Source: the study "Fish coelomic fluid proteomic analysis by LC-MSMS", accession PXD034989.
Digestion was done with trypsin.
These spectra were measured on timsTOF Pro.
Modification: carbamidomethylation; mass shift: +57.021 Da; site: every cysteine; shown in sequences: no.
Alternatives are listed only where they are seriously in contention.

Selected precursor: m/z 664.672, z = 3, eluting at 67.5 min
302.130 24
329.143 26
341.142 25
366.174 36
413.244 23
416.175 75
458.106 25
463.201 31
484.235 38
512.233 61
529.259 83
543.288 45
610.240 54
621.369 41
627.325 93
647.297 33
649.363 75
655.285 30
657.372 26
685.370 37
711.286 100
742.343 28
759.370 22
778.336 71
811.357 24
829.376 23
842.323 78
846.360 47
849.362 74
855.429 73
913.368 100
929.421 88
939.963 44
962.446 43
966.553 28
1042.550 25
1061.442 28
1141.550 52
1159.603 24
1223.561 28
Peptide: LSDNVLKPVIAMTM[Oxidation]CQR [99%]
PTMs: oxidation on M14; Bonds covered: 8 of 16; Neutral mass: 1990.994 Da; Order not fixed by the main ion series: S2-V5, L6-V9, C15-R17
Explained peaks: 463.201 [y3], 610.240 [y4], 711.286 [y5], 842.323 [y6], 913.368 [y7], 939.963 [y16++], 529.259 [b5], 966.553 [b9], 849.362 [y7-CH4SO], 962.446 [y8-CH4SO], 512.233 [b5-NH3], 329.143 [DNV internal], 416.175 [SDNV internal]